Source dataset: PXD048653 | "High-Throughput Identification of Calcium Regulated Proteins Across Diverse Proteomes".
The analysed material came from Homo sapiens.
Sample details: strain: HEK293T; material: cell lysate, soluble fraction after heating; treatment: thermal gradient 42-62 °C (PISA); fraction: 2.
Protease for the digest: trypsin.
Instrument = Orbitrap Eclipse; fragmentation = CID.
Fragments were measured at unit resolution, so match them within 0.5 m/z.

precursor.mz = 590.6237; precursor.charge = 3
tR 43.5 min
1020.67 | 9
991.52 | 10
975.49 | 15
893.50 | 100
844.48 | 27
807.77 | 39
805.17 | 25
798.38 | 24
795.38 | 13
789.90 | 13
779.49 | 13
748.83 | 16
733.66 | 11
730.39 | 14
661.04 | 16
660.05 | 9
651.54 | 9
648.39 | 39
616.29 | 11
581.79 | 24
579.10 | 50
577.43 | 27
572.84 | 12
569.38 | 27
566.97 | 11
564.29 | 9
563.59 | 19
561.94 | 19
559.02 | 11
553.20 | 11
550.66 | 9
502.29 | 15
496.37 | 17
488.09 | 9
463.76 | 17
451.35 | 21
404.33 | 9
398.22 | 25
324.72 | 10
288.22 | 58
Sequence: [TMTpro]-ASNAM[Oxidation]MNNNDLVR (prob. 75%); or [TMTpro]-ASNAMM[Oxidation]NNNDLVR (prob. 20%)
Protein's organism: Homo sapiens
Matched peaks, taking the likeliest candidate: 463.76: b6²⁺, 502.29: y4, 561.94: y9²⁺, 577.43: b3, 616.29: y5, 648.39: b4, 730.39: y6, 748.83: b11²⁺, 795.38: b5, 798.38: b12²⁺, 844.48: y7, 975.49: y8